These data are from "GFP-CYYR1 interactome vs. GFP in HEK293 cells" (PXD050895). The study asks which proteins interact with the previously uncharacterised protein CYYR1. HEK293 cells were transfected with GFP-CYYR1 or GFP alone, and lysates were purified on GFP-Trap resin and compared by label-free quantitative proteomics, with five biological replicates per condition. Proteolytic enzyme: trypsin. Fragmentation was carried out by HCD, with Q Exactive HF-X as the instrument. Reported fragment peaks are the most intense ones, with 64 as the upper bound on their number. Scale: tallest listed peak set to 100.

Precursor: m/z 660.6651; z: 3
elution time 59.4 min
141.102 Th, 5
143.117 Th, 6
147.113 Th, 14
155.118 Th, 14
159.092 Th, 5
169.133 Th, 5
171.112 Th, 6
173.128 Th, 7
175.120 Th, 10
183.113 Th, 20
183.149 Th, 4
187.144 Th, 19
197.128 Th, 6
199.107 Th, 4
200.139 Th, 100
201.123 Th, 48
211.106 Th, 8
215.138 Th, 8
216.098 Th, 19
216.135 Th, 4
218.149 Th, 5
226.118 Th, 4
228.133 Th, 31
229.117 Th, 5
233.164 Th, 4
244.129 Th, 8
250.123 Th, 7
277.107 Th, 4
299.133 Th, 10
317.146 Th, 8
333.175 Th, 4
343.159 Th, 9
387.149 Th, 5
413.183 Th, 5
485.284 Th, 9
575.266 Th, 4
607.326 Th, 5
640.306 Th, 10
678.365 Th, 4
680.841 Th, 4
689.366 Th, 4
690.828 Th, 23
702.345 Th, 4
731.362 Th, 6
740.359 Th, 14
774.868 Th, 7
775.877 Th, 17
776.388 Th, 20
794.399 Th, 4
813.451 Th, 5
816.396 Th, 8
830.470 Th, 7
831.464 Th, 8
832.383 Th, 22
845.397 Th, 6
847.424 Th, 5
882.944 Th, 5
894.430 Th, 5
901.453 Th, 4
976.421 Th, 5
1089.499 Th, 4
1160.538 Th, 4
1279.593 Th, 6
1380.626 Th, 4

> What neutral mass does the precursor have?
M = (m/z − 1.00728) × 3 = 1978.973 Da.

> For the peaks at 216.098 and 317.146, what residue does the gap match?
Gap: 101.048 | Match: threonine (T) | Residue mass: 101.048

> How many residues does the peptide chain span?
A total of 18 residues.

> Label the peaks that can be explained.
159.092 immonium W; 175.120 y1; 216.098 b2; 299.133 b3-H2O; 317.146 b3; 607.326 y4; 640.306 y11²⁺; 678.365 y5; 690.828 y12²⁺; 731.362 y13-H2O²⁺; 740.359 y13²⁺; 775.877 y14²⁺; 882.944 y16²⁺; 894.430 b17-H2O²⁺; 1279.593 y11; 1380.626 y12

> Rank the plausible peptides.
#1 TNTLAVTGGEDDKAFVWR - confident

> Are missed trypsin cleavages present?
No cut occurred after K13, so the count is 1.

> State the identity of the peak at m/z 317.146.
Ion b3 is the peak at m/z 317.146: the first 3 residues (TNT), charge 1+.

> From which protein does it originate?
Angio-associated migratory cell protein (AAMP, Q13685), residues 103 to 120.